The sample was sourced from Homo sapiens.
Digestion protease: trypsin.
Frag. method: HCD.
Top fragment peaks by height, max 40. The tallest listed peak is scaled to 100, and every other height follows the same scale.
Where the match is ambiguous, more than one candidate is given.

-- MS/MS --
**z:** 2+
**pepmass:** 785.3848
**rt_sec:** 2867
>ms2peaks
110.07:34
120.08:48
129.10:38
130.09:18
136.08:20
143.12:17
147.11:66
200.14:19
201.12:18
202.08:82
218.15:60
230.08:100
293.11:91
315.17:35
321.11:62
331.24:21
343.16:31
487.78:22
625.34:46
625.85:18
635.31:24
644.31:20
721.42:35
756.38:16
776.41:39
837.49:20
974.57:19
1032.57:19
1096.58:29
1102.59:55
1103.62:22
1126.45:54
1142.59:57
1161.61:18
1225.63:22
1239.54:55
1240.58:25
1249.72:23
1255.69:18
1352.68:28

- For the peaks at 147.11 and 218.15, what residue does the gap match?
  Peak-to-peak difference 71.04; matches alanine (A), residue mass 71.04.

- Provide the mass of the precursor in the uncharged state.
  It is 1568.755 Da, since (m/z − 1.00728) × 2 gives that value.

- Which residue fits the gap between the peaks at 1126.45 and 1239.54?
  With a residue mass of 113.08, leucine or isoleucine (L/I) matches the gap of 113.09.

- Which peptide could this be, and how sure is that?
  1) (+42.01)-DYFGAHTYELLAK (99%)

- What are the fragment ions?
  110.07 is H immonium; 120.08 is F immonium; 129.10 is y1-H2O; 130.09 is y1-NH3; 136.08 is Y immonium; 147.11 is y1; 200.14 is y2-H2O; 201.12 is y2-NH3; 218.15 is y2; 293.11 is a2; 321.11 is b2; 331.24 is y3; 625.34 is y11^2; 1102.59 is y10; 1126.45 is b9; 1239.54 is b10

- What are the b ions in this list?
  b2, b9 and b10.

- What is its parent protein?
  6-phosphogluconate dehydrogenase, decarboxylating (PGD, P52209), residues 448 to 460.

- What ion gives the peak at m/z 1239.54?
  You are looking at b10 at m/z 1239.54, which corresponds to the first 10 residues (DYFGAHTYEL), charge 1+.

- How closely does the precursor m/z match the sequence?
  The error is +2.5 ppm, given a calculated m/z of 785.3828.